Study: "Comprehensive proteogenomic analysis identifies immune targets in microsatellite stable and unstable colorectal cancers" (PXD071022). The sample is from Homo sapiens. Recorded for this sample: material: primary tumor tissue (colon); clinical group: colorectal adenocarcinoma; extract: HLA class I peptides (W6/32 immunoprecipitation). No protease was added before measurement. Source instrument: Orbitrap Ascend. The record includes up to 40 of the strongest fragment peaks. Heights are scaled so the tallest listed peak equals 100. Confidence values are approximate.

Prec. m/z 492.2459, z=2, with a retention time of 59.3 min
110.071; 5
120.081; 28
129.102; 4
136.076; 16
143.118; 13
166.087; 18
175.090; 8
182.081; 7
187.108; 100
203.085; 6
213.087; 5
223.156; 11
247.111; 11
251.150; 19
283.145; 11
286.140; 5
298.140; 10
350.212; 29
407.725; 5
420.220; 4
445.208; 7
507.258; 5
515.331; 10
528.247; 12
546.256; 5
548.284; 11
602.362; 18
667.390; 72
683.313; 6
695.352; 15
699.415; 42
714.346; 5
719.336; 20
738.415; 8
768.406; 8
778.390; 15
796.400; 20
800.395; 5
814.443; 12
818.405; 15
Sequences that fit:
- GKYASPDVF (firm, 98%)
PTMs: none
Molecular formula: C46H66N10O14
Organism: Homo sapiens
Order taken from the database: G1-A4, P6-D7
Ions assigned: 120.08 immonium F, 136.08 immonium Y, 166.09 y1, 420.22 b4, 507.26 b5, 546.26 y5-H2O, 719.34 b7, 800.40 b8-H2O, 818.41 b8